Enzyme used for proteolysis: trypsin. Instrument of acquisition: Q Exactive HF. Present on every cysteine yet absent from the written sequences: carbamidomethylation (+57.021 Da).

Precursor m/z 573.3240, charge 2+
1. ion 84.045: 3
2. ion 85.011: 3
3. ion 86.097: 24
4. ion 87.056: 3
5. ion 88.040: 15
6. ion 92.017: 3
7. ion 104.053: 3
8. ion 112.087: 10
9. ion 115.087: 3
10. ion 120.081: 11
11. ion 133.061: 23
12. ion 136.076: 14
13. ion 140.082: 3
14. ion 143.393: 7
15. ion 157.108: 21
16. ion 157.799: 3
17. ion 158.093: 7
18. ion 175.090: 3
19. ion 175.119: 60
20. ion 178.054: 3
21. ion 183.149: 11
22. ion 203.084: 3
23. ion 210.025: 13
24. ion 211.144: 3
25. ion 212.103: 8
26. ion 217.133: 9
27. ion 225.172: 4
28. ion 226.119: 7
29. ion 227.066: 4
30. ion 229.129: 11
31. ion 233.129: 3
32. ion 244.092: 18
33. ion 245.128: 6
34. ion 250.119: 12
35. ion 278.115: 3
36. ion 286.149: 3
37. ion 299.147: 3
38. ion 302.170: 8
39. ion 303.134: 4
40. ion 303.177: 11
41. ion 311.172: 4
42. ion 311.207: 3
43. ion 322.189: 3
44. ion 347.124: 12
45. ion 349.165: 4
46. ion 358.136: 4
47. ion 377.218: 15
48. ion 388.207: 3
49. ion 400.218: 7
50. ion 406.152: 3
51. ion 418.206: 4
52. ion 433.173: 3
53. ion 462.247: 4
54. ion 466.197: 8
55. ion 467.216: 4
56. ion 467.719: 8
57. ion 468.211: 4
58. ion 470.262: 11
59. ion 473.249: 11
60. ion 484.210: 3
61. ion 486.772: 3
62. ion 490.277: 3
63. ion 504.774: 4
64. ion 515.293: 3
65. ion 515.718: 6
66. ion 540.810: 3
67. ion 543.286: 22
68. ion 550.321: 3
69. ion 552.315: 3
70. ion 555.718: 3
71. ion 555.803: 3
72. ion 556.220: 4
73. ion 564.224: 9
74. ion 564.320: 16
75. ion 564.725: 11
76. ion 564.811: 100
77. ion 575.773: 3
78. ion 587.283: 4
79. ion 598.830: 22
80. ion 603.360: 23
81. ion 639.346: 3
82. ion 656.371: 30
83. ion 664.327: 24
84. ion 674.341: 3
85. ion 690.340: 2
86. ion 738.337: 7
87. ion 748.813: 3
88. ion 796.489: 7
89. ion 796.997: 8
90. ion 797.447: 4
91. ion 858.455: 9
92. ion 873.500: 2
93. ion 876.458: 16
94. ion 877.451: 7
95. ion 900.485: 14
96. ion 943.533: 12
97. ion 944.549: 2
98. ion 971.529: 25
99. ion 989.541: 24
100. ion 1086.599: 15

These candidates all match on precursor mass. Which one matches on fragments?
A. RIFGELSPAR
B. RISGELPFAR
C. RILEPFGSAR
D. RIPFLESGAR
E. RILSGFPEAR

The answer is B. Matches among the b and y ions: 6 for A, 10 for B, 5 for C, 6 for D and 5 for E.

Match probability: 99%
Interpreted peaks: Imm-E-H2O at 84.045; Imm-L/I at 86.097; Imm-R-NH3 at 112.087; Imm-F at 120.081; y1-H2O at 157.108; y1-NH3 at 158.093; y1 at 175.119; internal LP-CO at 183.149; internal LP at 211.144; internal PF-CO at 217.133; y2-NH3 at 229.129; internal PF at 245.128; b7++ at 377.218; y4-NH3 at 473.249; y4 at 490.277; a5 at 515.293; b5 at 543.286; parent-H2O++ at 564.320; parent-NH3++ at 564.811; y5 at 603.360; b6-NH3 at 639.346; b6 at 656.371; y8 at 876.458; b8 at 900.485; a9 at 943.533; b9 at 971.529; y9 at 989.541